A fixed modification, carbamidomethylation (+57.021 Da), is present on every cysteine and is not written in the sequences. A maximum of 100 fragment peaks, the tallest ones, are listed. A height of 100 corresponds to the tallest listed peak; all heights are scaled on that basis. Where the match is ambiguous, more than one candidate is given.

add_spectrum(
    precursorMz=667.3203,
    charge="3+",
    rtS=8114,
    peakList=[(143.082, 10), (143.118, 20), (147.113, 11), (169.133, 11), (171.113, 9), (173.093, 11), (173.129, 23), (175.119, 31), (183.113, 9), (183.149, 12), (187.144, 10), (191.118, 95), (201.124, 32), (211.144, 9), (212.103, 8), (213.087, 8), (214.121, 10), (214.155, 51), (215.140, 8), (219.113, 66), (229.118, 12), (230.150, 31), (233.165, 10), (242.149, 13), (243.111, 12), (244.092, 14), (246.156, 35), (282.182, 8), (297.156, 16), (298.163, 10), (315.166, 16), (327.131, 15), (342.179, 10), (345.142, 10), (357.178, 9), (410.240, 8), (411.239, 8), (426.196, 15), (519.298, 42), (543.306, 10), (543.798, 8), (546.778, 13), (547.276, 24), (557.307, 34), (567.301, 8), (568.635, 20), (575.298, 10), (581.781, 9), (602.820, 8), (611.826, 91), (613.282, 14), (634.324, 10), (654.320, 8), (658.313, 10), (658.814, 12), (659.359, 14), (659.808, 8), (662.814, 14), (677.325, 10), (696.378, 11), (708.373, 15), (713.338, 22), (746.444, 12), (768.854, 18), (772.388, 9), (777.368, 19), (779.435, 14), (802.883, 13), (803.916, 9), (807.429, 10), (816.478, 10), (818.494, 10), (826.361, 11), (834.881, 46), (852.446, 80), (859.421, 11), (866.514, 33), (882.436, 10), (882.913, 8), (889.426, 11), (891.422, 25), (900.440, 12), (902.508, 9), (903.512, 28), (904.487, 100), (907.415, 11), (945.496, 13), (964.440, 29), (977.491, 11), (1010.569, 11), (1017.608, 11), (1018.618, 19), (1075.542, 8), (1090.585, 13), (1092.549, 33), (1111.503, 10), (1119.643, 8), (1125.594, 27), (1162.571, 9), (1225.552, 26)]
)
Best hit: AFIDQTVNFGASDDPM[+15.9949]KK
Assignment confidence: 99%
PTMs: oxidation on M16 | Matched intensity: 32% | Bond coverage: 12 of 17 | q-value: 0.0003 | Measured neutral mass: 1998.939 Da
Annotated peaks: 147.113: y1 | 191.118: a2 | 219.113: b2 | 297.156: int(TVN-H2O) | 315.166: int(TVN) | 327.131: int(DQT-H2O) | 345.142: int(DQT) | 357.178: int(IDQ) | 519.298: y4 | 613.282: y11++ | 634.324: y5 | 658.313: b6-H2O | 662.814: y12++ | 713.338: y13++ | 768.854: y14-NH3++ | 772.388: y7-CH4SO | 777.368: y14++ | 802.883: y15-CH4SO++ | 826.361: y15-NH3++ | 834.881: y15++ | 859.421: y16-CH4SO++ | 882.913: y16-NH3++ | 891.422: y16++ | 900.440: y9-CH4SO | 907.415: y8 | 964.440: y9 | 1111.503: y10 | 1225.552: y11

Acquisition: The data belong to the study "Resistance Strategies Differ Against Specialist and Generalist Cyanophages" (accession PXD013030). The sample: organism: Synechococcus; treatment: cyanophage infection. Enzymatic digestion was performed using trypsin. MS instrument: Q Exactive | fragmentation: HCD.